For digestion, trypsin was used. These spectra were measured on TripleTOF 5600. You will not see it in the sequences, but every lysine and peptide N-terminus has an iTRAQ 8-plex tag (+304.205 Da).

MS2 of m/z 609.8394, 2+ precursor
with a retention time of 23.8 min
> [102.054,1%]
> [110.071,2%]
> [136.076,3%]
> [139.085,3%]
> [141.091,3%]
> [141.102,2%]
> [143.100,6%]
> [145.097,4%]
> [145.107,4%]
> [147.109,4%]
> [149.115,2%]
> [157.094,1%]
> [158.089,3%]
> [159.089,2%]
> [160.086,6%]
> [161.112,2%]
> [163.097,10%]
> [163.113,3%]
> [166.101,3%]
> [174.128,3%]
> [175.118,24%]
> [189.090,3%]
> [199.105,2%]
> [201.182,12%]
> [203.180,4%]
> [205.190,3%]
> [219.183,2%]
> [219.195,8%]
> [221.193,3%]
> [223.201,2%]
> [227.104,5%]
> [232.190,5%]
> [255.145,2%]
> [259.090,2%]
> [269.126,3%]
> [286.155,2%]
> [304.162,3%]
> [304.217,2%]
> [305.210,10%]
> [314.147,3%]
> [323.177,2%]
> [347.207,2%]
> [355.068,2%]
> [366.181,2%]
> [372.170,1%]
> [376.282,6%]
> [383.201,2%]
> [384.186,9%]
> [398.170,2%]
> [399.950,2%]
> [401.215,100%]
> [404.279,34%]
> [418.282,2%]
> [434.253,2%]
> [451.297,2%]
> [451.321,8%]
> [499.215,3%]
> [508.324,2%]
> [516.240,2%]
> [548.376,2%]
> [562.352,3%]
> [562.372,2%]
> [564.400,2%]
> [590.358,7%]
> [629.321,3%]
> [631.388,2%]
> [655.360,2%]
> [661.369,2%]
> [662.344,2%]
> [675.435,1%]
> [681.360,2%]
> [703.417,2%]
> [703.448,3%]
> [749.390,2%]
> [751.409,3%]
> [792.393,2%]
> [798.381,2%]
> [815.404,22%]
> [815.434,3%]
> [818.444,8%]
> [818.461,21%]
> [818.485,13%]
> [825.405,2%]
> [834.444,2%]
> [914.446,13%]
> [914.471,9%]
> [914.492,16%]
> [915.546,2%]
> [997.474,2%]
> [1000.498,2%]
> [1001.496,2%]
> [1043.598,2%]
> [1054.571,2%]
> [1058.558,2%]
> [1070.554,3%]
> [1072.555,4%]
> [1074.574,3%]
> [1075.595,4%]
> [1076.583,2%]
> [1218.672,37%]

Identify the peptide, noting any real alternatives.
VWIDPER - 0.99

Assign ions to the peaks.
401.215 y3 | 1218.672 precursor | 404.279 b1 | 175.118 y1 | 815.404 y6 | 818.461 b4 | 305.210 whole tag | 384.186 y3-NH3 | 590.358 b2 | 376.282 a1 | 227.104 int PE | 703.448 b3 | 158.089 y1-NH3 | 629.321 y5 | 304.162 y2 | 499.215 y4-NH3 | 199.105 int PE-CO | 562.372 a2 | 159.089 imm. W | 383.201 y3-H2O | 286.155 y2-H2O | 798.381 y6-NH3 | 516.240 y4 | 102.054 imm. E

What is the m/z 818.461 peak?
m/z 818.461 corresponds to b4, i.e. the first 4 residues (VWID), charge 1+.